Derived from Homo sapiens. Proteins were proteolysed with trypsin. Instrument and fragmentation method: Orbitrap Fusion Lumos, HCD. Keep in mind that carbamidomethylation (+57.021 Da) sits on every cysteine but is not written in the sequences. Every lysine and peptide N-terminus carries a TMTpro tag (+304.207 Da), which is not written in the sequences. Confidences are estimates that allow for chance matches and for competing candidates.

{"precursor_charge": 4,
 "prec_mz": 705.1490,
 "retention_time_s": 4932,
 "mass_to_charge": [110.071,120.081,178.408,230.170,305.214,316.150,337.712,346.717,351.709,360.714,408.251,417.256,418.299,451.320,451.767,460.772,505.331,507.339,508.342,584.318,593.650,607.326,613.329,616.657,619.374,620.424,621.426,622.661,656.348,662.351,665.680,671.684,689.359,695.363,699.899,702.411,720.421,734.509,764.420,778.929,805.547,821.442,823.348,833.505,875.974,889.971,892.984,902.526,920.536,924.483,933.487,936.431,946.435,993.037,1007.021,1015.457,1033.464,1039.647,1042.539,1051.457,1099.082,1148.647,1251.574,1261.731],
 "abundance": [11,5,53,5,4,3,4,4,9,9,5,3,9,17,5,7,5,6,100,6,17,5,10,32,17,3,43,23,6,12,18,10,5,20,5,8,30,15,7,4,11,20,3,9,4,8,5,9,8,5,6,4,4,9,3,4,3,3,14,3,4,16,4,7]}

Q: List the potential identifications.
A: LSNTLSLDIHENHSFALLGK (secure)

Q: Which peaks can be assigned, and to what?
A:
- 110.071: immonium H
- 120.081: immonium F
- 305.214: tag ion
- 316.150: internal SLD
- 418.299: b1
- 451.320: y1
- 505.331: b2
- 508.342: y2
- 593.650: b13+++
- 619.374: b3
- 621.426: y3
- 622.661: b14+++
- 671.684: b15+++
- 695.363: b16+++
- 699.899: b10++
- 702.411: b4-H2O
- 720.421: b4
- 734.509: y4
- 764.420: b11++
- 778.929: y11++
- 805.547: y5
- 821.442: b12++
- 833.505: b5
- 889.971: b13++
- 892.984: y13++
- 902.526: b6-H2O
- 920.536: b6
- 924.483: b14-H2O++
- 933.487: b14++
- 993.037: y15++
- 1007.021: b15++
- 1039.647: y7
- 1042.539: b16++
- 1099.082: b17++
- 1148.647: b8
- 1261.731: b9